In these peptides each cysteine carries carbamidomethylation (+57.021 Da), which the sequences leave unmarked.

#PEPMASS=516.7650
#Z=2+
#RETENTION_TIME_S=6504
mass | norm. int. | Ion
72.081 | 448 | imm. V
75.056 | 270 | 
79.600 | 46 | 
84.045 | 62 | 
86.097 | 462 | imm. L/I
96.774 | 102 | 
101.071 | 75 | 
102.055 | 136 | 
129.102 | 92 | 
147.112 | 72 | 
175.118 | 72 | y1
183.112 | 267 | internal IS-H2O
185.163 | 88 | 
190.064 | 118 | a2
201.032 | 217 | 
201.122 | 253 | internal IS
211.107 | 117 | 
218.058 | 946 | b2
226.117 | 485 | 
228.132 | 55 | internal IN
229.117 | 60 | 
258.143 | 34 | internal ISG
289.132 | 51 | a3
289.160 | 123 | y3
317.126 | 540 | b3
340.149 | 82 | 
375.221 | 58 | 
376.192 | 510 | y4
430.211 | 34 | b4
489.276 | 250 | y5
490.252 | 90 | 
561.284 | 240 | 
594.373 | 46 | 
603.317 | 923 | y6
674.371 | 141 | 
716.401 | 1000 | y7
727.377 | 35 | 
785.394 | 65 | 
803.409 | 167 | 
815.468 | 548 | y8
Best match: GCVINISGGR - 0.99
Chemical formula: C41H73N15O14S; Precursor error: -2.7 ppm; Cleavages seen: 7 of 9; Neutral mass: 1031.515 Da
Probable co-eluting peptide: EVELADVEK, 2+, precursor 516.26. Ions: 147.112 is y1, 229.117 is b2, 375.221 is y3, 490.252 is y4, 561.284 is y5, 674.371 is y6, 803.409 is y7

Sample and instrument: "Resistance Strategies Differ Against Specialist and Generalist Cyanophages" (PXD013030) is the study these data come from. The sample: organism: Synechococcus; treatment: cyanophage infection. Enzyme used for proteolysis: trypsin. Spectra were acquired by HCD fragmentation; the instrument was Q Exactive.